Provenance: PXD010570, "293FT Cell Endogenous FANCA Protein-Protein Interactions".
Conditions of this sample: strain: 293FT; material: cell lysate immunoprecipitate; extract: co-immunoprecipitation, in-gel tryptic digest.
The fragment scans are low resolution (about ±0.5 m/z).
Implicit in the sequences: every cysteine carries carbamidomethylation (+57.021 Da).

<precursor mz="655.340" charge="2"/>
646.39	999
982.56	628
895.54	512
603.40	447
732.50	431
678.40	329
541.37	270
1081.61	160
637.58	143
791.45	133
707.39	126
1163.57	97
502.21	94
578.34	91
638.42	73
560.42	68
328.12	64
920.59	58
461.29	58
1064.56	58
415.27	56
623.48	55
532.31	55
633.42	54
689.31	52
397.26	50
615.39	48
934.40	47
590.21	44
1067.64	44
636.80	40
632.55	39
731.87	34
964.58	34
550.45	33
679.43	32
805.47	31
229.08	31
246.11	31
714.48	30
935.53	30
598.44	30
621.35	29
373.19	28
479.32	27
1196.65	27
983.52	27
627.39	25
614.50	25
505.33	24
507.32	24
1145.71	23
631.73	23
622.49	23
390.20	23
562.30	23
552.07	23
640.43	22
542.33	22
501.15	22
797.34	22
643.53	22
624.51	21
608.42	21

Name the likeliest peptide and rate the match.
LDVSYEPM[Oxidation]IVK
Confidence: confident

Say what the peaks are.
y2 +VK (246.11), y5 +PM[Oxidation]I (603.40), y6 +E (732.50), y7 +Y (895.54), y8 +S (982.56), y9 +V (1081.61), y9²⁺ (541.37), y10 +D (1196.65), b2 +LD (229.08), b4 +VS (415.27), b5 +Y (578.34), b6 +E (707.39), b10 (1163.57), y6-H2O (714.48), y8-H2O (964.58), b4-H2O (397.26), b5-H2O (560.42), b6-H2O (689.31), parent-H2O²⁺ (646.39), y8+i (983.52)

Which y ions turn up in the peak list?
y2, y5, y6, y7, y8, y9 and y10.

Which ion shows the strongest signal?
The identity of the m/z 646.39 peak is parent-H2O²⁺: the whole peptide after loss of water.

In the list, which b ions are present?
b2, b4, b5, b6 and b10.

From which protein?
E3 ubiquitin-protein ligase MYCBP2 (MYCBP2, O75592), residues 2356 to 2366.